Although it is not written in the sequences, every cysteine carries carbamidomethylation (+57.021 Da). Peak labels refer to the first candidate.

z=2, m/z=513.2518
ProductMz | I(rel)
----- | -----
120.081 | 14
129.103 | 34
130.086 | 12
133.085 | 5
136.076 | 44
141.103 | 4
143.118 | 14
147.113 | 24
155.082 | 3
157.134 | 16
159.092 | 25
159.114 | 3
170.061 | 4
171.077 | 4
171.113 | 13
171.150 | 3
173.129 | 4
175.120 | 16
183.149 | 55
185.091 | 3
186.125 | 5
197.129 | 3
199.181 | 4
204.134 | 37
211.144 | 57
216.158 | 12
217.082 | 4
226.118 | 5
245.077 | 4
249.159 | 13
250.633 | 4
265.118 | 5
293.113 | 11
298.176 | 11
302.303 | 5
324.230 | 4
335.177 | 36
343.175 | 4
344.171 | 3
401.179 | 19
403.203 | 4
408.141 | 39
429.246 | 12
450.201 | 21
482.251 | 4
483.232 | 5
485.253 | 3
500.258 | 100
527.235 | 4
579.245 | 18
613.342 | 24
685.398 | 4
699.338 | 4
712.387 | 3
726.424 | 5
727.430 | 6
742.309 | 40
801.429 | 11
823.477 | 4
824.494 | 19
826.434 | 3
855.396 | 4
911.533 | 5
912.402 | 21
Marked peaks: 147.113 y1, 204.134 y2, 335.177 y3, 450.201 y4, 579.245 y5, 742.309 y6, 855.396 y7, 171.113 b2, 129.103 y1-H2O, 130.086 y1-NH3, 186.125 y2-H2O, 429.246 b4-H2O, 143.118 a2, 408.141 internal-YED, 136.076 immonium Y
Best candidate: LGIYEDMGK
Probability: 99%
Alternative assignments: none found
Mods: none
Formula: C45H72N10O15S
Error: -0.9 ppm
Backbone bonds with an ion: 7 of 8
Observed mass: 1024.489 Da
Order taken from the database: L1-G2
Another precursor seems to contribute: LSPLLPGGGGR (2+, m/z 512.30): 175.120 y1, 298.176 b3, 403.203 y5, 500.258 y6, 613.342 y7, 726.424 y8, 823.477 y9

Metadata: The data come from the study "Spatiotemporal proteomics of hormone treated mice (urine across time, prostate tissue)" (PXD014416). Source organism: Mus musculus. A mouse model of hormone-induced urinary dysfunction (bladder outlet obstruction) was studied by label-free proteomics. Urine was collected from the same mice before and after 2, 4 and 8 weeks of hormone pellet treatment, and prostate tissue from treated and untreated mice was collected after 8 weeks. Sample details: material: prostate; treatment: untreated; time: 8 weeks. The protease used was trypsin. Setup: Q Exactive, HCD.